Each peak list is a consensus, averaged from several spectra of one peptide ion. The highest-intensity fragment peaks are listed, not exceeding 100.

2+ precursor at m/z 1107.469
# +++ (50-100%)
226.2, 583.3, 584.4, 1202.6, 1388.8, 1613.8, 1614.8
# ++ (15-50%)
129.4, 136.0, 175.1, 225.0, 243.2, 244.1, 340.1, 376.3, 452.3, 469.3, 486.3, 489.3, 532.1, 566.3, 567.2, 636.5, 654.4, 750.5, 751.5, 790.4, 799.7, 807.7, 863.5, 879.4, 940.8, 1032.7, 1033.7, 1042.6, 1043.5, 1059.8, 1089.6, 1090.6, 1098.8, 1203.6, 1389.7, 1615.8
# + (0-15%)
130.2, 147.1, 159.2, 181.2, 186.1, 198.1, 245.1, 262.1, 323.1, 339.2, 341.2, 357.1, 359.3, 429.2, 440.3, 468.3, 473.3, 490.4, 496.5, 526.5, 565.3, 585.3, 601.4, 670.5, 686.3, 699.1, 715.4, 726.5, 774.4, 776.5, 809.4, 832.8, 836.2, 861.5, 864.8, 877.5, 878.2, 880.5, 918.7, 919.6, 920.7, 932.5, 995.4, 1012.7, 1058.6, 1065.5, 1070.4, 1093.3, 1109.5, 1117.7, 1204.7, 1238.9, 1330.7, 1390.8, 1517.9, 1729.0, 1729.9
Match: QNNEDPQWC[Carbamidomethyl]YENFINSR (0.99)
Chemical formula: C94H132N28O33S; Theoretical neutral mass: 2212.9232 Da; Bonds covered: 13 of 16; Order not shown by the fragments: Q1-N2, N3-E4, P6-Q7
Matched peaks: 175.1 -> y1 +R, 262.1 -> y2 +S, 376.3 -> y3 +N, 489.3 -> y4 +I, 636.5 -> y5 +F, 750.5 -> y6 +N, 879.4 -> y7 +E, 1042.6 -> y8 +Y, 1202.6 -> y9 +C[Carbamidomethyl], 1388.8 -> y10 +W, 1613.8 -> y12 +PQ, 243.2 -> b2 +QN, 486.3 -> b4 +NE, 601.4 -> b5 +D, 359.3 -> y3-NH3, 861.5 -> y7-H2O, 226.2 -> b2-NH3, 339.2 -> b3-H2O, 468.3 -> b4-H2O, 469.3 -> b4-NH3, 583.3 -> b5-H2O, 809.4 -> b7-NH3, 995.4 -> b8-NH3, 1098.8 -> precursor-H2O^2, 159.2 -> Imm-W, 490.4 -> y4 13C, 751.5 -> y6 13C, 880.5 -> y7 13C, 1043.5 -> y8 13C, 1203.6 -> y9 13C, 1389.7 -> y10 13C, 1614.8 -> y12 13C

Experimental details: The material is from Zea mays. Ions fragmented via HCD. Fragment masses are of low resolution, good to about 0.5 m/z.